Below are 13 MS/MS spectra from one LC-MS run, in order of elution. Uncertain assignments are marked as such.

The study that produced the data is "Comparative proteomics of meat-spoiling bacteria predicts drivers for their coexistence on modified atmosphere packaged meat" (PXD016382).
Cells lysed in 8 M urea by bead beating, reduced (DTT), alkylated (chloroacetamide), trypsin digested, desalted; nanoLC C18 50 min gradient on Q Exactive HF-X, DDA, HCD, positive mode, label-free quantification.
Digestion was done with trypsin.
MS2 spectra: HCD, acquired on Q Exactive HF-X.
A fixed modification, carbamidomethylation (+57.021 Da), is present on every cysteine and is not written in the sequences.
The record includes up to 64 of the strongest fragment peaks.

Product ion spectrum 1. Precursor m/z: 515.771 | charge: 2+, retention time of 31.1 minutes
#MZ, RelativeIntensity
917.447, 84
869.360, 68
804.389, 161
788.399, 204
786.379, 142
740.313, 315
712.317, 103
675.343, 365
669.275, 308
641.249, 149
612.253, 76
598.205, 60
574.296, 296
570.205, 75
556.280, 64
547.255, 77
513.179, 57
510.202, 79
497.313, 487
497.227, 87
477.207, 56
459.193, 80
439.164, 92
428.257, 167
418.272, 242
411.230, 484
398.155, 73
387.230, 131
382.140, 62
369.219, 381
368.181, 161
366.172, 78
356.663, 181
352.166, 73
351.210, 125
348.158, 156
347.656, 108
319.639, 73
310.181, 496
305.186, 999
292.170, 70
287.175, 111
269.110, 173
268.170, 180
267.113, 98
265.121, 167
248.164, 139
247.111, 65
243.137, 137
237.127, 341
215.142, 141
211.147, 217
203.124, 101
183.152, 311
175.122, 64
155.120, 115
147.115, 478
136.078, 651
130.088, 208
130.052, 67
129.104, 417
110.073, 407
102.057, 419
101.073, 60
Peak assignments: 175.122 y1, 547.255 y4, 788.399 y6, 917.447 y7, 243.137 b2, 215.142 a2, 101.073 imm Q, 102.057 imm E
Peptide matches:
  IELQDEQR (confidence 90%)

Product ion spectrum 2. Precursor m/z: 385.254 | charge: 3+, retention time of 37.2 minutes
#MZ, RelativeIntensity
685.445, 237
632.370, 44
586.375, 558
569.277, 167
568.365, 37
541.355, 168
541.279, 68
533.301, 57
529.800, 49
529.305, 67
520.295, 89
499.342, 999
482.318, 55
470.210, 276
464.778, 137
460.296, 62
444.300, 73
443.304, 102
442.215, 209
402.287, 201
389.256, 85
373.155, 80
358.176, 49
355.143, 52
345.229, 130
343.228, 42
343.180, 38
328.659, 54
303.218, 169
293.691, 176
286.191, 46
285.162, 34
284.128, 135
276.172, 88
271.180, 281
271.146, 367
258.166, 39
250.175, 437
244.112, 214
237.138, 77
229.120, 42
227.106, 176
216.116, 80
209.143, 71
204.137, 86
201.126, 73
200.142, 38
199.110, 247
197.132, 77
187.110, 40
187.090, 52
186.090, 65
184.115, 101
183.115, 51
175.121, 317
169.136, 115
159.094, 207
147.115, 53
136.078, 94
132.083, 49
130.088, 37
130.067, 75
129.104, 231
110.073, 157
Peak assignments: 147.115 y1, 443.304 y4, 130.088 y1-17, 129.104 a2
Peptide matches:
  VGQVLTLPAKK (confidence 60%)
  none of these (confidence 40%)

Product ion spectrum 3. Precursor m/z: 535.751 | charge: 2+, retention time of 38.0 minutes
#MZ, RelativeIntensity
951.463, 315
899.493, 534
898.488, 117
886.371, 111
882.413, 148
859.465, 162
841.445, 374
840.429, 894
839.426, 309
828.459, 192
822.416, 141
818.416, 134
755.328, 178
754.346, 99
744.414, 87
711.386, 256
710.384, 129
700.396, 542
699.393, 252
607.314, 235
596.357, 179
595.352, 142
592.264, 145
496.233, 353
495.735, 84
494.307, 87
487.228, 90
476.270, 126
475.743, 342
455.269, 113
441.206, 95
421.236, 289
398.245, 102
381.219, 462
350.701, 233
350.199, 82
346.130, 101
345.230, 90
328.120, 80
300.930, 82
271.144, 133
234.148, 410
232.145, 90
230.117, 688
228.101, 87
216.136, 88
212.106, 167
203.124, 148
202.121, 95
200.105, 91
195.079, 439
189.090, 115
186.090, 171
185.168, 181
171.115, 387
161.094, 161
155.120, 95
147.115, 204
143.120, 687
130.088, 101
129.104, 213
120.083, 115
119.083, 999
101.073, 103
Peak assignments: 232.145 y2, 345.230 y3, 476.270 y4, 607.314 y5, 754.346 y6, 882.413 y8, 189.090 b2, 818.416 y8-64, 228.101 b3-18, 161.094 a2
Peptide matches:
  TSGAM[Oxidation]MMLGR (confidence 90%)

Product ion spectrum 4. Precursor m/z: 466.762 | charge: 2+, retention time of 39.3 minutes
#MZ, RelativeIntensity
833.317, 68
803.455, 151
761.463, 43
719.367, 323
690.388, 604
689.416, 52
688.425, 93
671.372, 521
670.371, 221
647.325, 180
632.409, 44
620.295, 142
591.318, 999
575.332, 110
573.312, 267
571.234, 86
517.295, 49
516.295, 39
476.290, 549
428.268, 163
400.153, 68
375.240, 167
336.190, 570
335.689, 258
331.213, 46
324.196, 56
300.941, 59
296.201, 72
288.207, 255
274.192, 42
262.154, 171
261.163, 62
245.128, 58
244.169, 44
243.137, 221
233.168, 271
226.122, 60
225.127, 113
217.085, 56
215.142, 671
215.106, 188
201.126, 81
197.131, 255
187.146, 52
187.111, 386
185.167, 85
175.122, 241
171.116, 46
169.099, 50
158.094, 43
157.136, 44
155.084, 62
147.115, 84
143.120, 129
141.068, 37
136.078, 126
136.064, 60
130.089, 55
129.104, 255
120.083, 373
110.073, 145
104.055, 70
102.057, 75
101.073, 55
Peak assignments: 175.122 y1, 262.154 y2, 375.240 y3, 476.290 y4, 591.318 y5, 690.388 y6, 243.137 b2, 671.372 b6, 158.094 y1-17, 245.128 y2-17, 573.312 y5-18, 225.127 b2-18, 324.196 b3-18, 102.057 a1, 215.142 a2, 187.111 internal-VD-28, 201.126 internal-LS, 215.106 internal-VD, 217.085 internal-DT
Peptide matches:
  ELVDTLSR (confidence 99%)

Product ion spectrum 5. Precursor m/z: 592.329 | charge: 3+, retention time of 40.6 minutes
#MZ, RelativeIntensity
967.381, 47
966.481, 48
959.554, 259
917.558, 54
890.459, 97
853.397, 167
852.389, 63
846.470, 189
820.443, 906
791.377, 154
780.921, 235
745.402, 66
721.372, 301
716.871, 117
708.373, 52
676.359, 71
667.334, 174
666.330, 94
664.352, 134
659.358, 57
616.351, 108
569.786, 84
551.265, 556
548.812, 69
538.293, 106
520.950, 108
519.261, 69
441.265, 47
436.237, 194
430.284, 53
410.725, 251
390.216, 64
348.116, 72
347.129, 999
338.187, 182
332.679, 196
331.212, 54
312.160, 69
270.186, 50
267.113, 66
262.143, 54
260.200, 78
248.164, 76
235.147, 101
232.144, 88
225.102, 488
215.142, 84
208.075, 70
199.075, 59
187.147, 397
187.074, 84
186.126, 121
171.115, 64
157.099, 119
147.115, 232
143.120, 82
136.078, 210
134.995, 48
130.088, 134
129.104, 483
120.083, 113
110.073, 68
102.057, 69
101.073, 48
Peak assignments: 147.115 y1, 248.164 y2, 676.359 y6, 890.459 y8, 538.293 y10^2, 659.358 y12^2, 716.871 y13^2, 780.921 y14^2, 520.950 y14^3, 215.142 b2, 129.104 y1-18, 130.088 y1-17, 187.147 a2, 102.057 imm E
Peptide matches:
  TLKDLEGKVDAEEVTK (confidence 99%)

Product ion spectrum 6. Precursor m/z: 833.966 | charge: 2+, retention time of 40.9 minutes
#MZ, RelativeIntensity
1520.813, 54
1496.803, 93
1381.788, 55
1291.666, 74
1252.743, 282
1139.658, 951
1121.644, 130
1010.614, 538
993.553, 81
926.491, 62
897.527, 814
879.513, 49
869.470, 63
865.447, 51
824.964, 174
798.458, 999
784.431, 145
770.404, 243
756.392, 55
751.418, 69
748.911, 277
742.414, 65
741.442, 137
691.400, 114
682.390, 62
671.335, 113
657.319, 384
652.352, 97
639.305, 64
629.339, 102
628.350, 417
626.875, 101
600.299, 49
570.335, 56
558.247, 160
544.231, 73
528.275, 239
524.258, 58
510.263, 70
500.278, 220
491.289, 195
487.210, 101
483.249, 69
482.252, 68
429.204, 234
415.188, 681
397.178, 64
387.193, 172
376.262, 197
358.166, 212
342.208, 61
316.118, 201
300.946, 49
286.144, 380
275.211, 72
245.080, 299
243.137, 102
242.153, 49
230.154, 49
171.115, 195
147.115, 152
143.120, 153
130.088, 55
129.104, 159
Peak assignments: 147.115 y1, 275.211 y2, 376.262 y3, 491.289 y4, 628.350 y5, 741.442 y6, 798.458 y7, 897.527 y8, 1010.614 y9, 1139.658 y10, 570.335 y10^2, 1252.743 y11, 626.875 y11^2, 1381.788 y12, 691.400 y12^2, 1496.803 y13, 748.911 y13^2, 784.431 y14^2, 171.115 b2, 286.144 b3, 415.188 b4, 528.275 b5, 657.319 b6, 770.404 b7, 869.470 b8, 926.491 b9, 1291.666 b12, 1520.813 b14, 129.104 y1-18, 130.088 y1-17, 879.513 y8-18, 1121.644 y10-18, 682.390 y12-18^2, 397.178 b4-18, 510.263 b5-18, 639.305 b6-18, 143.120 a2, 387.193 a4, 500.278 a5, 824.964 precursor-18^2, 230.154 internal-TK, 243.137 internal-EI, 245.080 internal-DE, 316.118 internal-ADE, 342.208 internal-EIV, 358.166 internal-DEI, 429.204 internal-ADEI, 487.210 internal-DEIE
Peptide matches:
  VADEIEIVGIHDTKK (confidence 99%)

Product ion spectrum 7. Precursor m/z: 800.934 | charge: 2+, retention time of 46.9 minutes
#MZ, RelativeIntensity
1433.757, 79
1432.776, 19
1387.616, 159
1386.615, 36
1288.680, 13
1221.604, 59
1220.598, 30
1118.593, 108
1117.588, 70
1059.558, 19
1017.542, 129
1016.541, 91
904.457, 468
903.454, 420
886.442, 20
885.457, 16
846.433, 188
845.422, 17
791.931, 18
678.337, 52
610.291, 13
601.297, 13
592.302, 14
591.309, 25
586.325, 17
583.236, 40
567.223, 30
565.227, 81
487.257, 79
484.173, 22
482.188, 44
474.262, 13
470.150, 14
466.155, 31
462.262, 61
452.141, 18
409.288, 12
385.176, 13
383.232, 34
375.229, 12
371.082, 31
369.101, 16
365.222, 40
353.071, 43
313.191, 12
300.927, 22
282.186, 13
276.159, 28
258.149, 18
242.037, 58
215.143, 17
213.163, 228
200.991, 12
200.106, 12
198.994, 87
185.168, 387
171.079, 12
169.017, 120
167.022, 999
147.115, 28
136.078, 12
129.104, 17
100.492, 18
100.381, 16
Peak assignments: 147.115 y1, 487.257 y4, 586.325 y5, 845.422 y7, 1059.558 y9, 1288.680 y11, 200.106 b2, 313.191 b3, 129.104 y1-18, 791.931 precursor-18^2
Peptide matches:
  QALTQTIMQVPQDK (confidence 90%)

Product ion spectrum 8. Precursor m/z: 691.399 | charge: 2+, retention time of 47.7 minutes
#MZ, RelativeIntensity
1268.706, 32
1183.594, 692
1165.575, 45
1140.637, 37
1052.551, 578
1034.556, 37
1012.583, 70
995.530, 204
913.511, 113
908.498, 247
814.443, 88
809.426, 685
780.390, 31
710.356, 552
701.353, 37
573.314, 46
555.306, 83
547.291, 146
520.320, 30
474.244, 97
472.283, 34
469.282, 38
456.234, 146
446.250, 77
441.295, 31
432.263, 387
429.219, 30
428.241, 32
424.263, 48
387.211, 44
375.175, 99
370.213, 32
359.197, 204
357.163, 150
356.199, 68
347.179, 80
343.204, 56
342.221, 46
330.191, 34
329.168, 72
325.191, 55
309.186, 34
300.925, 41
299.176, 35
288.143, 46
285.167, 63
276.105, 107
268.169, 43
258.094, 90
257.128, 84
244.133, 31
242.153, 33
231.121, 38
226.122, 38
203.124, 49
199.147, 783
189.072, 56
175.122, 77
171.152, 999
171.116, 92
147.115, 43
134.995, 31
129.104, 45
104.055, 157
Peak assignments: 147.115 y1, 359.197 y3, 472.283 y4, 701.353 y6, 814.443 y7, 913.511 y8, 1012.583 y9, 1140.637 y11, 1268.706 y13, 171.116 b2, 242.153 b3, 299.176 b4, 370.213 b5, 469.282 b6, 129.104 y1-18, 244.133 y2-18, 342.221 a5
Peptide matches:
  IGAGAVVINDIPDK (confidence 90%)
Likely interfering peptide: VVMGSVVYDGSLR, 2+, precursor 691.37. Ions: 175.122 y1, 199.147 b2, 330.191 b3, 387.211 b4, 432.263 y4, 474.244 b5, 547.291 y5, 573.314 b6, 710.356 y6, 809.426 y7, 908.498 y8, 995.530 y9, 1052.551 y10, 1183.594 y11

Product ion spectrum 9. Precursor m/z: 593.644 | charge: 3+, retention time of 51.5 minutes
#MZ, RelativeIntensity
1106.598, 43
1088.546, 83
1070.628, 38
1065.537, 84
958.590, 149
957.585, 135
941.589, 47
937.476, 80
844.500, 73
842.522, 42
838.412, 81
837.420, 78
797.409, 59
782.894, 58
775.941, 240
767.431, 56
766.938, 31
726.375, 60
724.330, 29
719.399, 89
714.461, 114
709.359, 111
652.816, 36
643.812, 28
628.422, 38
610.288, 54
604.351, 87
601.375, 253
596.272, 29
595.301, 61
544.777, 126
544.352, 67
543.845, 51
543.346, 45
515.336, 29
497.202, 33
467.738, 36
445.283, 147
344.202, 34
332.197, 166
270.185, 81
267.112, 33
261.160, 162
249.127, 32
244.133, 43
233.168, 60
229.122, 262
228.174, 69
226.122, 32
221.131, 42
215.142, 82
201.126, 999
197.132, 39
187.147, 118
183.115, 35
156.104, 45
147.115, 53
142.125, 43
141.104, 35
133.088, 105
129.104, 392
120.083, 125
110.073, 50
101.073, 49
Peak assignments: 726.375 y6, 797.409 y7, 467.738 y8^2, 1088.546 y10, 544.777 y10^2, 595.301 y11^2, 652.816 y12^2, 709.359 y13^2, 782.894 y14^2, 215.142 b2, 643.812 y12-18^2, 197.132 b2-18, 344.202 b3-18, 187.147 a2, 110.073 imm H, 120.083 imm F
Peptide matches:
  ITFLDTPGHAAFTTMR (confidence 90%)
Likely interfering peptide: DILTEHEVQLGVIANK, 3+, precursor 593.67. Ions: 147.115 y1, 229.122 b2, 261.160 y2, 332.197 y3, 445.283 y4, 544.352 y5, 601.375 y6, 714.461 y7, 838.412 b7, 842.522 y8, 937.476 b8, 941.589 y9, 1065.537 b9

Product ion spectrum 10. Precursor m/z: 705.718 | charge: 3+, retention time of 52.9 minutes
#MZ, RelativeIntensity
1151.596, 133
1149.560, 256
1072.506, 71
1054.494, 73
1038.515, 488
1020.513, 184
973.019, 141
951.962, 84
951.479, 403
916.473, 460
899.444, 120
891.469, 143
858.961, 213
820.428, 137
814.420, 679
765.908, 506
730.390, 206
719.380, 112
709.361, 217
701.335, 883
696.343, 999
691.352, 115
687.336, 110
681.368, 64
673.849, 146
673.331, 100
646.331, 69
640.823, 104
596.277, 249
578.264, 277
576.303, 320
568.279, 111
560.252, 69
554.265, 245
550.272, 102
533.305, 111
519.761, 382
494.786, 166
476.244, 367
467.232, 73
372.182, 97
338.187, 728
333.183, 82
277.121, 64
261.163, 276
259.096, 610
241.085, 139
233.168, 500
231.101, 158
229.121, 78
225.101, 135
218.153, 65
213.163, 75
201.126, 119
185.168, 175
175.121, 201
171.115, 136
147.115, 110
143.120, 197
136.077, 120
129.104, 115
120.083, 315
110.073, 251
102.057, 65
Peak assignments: 175.121 y1, 494.786 y9^2, 673.849 y12^2, 730.390 y13^2, 765.908 y14^2, 858.961 y16^2, 916.473 y17^2, 973.019 y18^2, 171.115 b2, 143.120 a2, 102.057 imm E
Peptide matches:
  GLIDSVALNEDGSIDRVVSR (confidence 90%)

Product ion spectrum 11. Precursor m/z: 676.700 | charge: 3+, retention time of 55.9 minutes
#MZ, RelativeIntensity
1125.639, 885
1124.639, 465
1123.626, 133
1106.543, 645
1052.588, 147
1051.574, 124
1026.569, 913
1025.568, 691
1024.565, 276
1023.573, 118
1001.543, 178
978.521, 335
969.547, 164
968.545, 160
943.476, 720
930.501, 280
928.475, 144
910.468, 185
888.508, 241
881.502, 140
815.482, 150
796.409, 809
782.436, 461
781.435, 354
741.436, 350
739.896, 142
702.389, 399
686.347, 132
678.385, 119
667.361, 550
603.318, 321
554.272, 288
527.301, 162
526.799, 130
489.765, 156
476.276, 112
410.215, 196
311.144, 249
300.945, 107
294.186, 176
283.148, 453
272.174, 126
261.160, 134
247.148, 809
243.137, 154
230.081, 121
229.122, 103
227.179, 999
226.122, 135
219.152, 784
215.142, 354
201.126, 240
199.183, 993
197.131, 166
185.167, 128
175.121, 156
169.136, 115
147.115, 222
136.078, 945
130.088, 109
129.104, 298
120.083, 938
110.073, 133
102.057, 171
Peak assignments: 147.115 y1, 261.160 y2, 603.318 y5, 702.389 y6, 815.482 y7, 930.501 y8, 1001.543 y9, 243.137 b2, 686.347 b6, 928.475 b8, 129.104 y1-18, 130.088 y1-17, 910.468 b8-18, 102.057 a1, 215.142 a2
Peptide matches:
  EIADKEIEVADLVNDLNK (confidence 90%)

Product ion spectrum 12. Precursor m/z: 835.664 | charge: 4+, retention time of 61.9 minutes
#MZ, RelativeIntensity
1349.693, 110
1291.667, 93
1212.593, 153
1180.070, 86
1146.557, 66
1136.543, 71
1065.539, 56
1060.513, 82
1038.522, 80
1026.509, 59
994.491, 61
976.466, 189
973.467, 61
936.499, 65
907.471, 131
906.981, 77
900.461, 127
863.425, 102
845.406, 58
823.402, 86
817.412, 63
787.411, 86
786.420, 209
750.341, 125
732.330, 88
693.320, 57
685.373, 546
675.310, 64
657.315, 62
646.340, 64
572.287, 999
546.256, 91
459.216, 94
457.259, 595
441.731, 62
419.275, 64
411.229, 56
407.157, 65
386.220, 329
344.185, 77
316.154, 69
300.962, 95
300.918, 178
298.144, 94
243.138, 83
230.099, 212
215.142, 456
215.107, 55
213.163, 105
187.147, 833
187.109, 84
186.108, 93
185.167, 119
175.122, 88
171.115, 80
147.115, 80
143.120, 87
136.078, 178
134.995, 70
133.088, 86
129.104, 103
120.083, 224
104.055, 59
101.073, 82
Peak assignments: 175.122 y1, 386.220 y3, 457.259 y4, 572.287 y5, 685.373 y6, 786.420 y7, 900.461 y8, 994.491 y18^2, 215.142 b2, 344.185 b3, 459.216 b4, 693.320 b6, 750.341 b7, 863.425 b8, 441.731 y8-18^2, 1136.543 y21-17^2, 1180.070 y22-17^2, 675.310 b6-18, 732.330 b7-18, 187.147 a2, 143.120 internal-GI-28, 171.115 internal-GI, 243.138 internal-LE, 101.073 imm Q, 104.055 imm M, 120.083 imm F, 136.078 imm Y
Peptide matches:
  TLEDSFGITSGLMTTIHAYTGDQNTLDAPNR (confidence 90%)

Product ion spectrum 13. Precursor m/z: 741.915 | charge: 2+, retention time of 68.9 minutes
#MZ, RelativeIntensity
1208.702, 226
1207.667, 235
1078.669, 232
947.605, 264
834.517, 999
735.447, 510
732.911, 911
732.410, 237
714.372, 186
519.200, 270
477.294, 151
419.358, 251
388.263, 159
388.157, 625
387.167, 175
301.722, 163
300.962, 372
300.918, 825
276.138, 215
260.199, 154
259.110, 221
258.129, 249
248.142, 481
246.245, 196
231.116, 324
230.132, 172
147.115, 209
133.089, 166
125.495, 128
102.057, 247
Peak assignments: 147.115 y1, 260.199 y2, 388.263 y4, 735.447 y7, 834.517 y8, 947.605 y9, 276.138 b2, 258.129 b2-18, 259.110 b2-17, 387.167 b3-18, 388.157 b3-17, 519.200 b4-17, 248.142 a2, 732.911 precursor-18^2, 102.057 imm E
Peptide matches:
  QFEMIVSFLGAIK (confidence 99%)